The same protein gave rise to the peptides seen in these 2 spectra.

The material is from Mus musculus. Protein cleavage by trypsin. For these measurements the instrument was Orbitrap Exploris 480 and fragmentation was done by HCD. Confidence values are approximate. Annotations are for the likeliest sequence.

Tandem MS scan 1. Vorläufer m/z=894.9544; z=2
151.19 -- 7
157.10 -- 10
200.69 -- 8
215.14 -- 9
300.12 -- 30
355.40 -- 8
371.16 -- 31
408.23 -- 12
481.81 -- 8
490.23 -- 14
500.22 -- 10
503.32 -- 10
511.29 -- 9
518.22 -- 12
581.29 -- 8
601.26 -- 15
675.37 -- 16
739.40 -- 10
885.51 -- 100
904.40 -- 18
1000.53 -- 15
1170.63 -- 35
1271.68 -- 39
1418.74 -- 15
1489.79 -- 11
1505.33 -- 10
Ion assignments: 503.32 [y4]; 675.37 [y6 +GD]; 885.51 [y8 +PL]; 1000.53 [y9 +D]; 1170.63 [y11 +GL]; 1271.68 [y12 +T]; 1418.74 [y13 +F]; 1489.79 [y14 +A]; 300.12 [b3 +PSD]; 371.16 [b4 +A]; 518.22 [b5 +F]; 904.40 [b9]; 500.22 [b5-H2O]; 601.26 [b6-H2O]; 157.10 [a2]; 511.29 [int PLGDK]
Leading candidate: PSDAFTGLDPLGDKEVK (firm, 99%)

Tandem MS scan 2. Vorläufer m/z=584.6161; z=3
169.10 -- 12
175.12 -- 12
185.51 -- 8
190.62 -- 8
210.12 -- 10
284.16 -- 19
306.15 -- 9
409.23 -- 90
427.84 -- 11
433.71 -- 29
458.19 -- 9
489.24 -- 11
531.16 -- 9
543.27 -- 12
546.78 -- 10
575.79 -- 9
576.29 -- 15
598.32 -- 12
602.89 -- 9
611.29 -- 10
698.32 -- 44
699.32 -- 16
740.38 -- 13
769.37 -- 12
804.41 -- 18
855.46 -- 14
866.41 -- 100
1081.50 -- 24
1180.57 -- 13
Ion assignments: 175.12 [y1 +R]; 409.23 [y3 +PH]; 611.29 [y5 +SD]; 698.32 [y6 +S]; 866.41 [y8 +PA]; 433.71 [y8²⁺]; 1081.50 [y10 +SQ]; 1180.57 [y11 +V]; 169.10 [int PA]; 284.16 [int PSV]; 458.19 [int PASSD]; 598.32 [int PSVVSQ]
Leading candidate: SSNPSVVSQPASSDPHR (firm, 99%)

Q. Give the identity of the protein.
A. Disabled homolog 2 (Dab2, P98078).

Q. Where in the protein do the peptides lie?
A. PSDAFTGLDPLGDKEVK (631-647), SSNPSVVSQPASSDPHR (742-758).

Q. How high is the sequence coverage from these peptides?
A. covered=34; length=766 residues; coverage=4%